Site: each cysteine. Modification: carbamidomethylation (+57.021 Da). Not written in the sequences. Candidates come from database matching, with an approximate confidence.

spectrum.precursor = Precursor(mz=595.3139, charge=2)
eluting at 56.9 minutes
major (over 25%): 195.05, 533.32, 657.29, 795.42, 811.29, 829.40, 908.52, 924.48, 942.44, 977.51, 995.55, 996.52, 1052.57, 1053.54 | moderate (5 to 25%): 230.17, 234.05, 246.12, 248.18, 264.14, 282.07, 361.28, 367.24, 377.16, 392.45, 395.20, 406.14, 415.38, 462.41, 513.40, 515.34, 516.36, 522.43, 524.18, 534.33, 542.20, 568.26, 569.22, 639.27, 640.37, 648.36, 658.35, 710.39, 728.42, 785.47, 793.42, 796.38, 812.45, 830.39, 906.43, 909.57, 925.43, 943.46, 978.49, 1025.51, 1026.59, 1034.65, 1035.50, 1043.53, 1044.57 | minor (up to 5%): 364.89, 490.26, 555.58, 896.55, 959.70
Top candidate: HGSIFDATLTK
Assignment confidence: 99%
Chemical formula: C53H84N14O17 | Mass error: -0.5 ppm | Bond coverage: 10 of 10 | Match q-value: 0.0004 | Organism: Mesomycoplasma hyopneumoniae | Observed mass: 1188.613 Da | Stretches of unproven order: none
Marked peaks: 248.18: y2 +TK, 361.28: y3 +L, 462.41: y4 +T, 533.32: y5 +A, 648.36: y6 +D, 795.42: y7 +F, 908.52: y8 +I, 995.55: y9 +S, 1052.57: y10 +G, 195.05: b2 +HG, 282.07: b3 +S, 395.20: b4 +I, 542.20: b5 +F, 657.29: b6 +D, 728.42: b7 +A, 829.40: b8 +T, 942.44: b9 +L, 1043.53: b10 +T, 522.43: b10²⁺, 230.17: y2-H2O, 515.34: y5-H2O, 264.14: b3-H2O, 377.16: b4-H2O, 524.18: b5-H2O, 639.27: b6-H2O, 710.39: b7-H2O, 811.29: b8-H2O, 924.48: b9-H2O, 1025.51: b10-H2O, 367.24: a4, 534.33: y5 isotope, 640.37: b6-H2O isotope, 658.35: b6 isotope, 796.38: y7 isotope, 812.45: b8-H2O isotope, 830.39: b8 isotope, 909.57: y8 isotope, 925.43: b9-H2O isotope, 943.46: b9 isotope, 996.52: y9 isotope, 1026.59: b10-H2O isotope, 1044.57: b10 isotope, 1053.54: y10 isotope

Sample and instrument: The study covers Mesomycoplasma hyopneumoniae 232 and Mycoplasma feriruminatoris. Sample details: strain: 232; material: cells; medium: Hayflick medium without glucose with 0.5% sodium pyruvate; time: 48 h growth. Proteolysis was carried out with trypsin. Setup: LTQ Orbitrap Velos, CID. Fragment masses are of low resolution, good to about 0.5 m/z.